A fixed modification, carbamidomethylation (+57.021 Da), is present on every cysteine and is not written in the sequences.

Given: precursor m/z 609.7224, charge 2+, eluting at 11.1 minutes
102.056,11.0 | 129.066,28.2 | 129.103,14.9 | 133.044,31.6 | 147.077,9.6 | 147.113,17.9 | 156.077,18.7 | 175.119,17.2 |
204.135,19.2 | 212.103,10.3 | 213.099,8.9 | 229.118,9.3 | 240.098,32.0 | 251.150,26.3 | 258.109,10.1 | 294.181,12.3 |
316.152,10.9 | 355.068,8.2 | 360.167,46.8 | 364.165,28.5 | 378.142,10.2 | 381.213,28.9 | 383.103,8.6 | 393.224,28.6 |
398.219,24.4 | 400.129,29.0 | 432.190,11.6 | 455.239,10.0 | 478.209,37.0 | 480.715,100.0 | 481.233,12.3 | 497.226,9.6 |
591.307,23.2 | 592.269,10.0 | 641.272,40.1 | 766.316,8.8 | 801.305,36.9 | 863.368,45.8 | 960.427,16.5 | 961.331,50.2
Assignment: EQCCYNCGK
Confidence: 0.99
Chemical formula: C46H71N15O18S3
Error: +3.2 ppm
Explained intensity: 39%
Bond coverage: 7 of 8
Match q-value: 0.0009
Protein match: CCHC-type zinc finger nucleic acid binding protein (CNBP, P62633)
Organism: Homo sapiens
Measured neutral mass: 1217.430 Da
Ion assignments: a(1)+ (102.06), y(1)-H2O+ (129.10), C(cam) immonium (133.04), y(1)+ (147.11), y(2)+ (204.14), b(2)-H2O+ (240.10), b(2)+ (258.11), y(3)+ (364.17), b(3)-H2O+ (400.13), y(4)+ (478.21), y(5)+ (641.27), y(6)+ (801.31), y(7)+ (961.33)

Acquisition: Organism(s): Homo sapiens. Recorded for this sample: run type: pooled QC; method: Q Exactive HF-X, label-free data-dependent acquisition, unfractionated. Cleaved with trypsin. Ion dissociation was performed by HCD.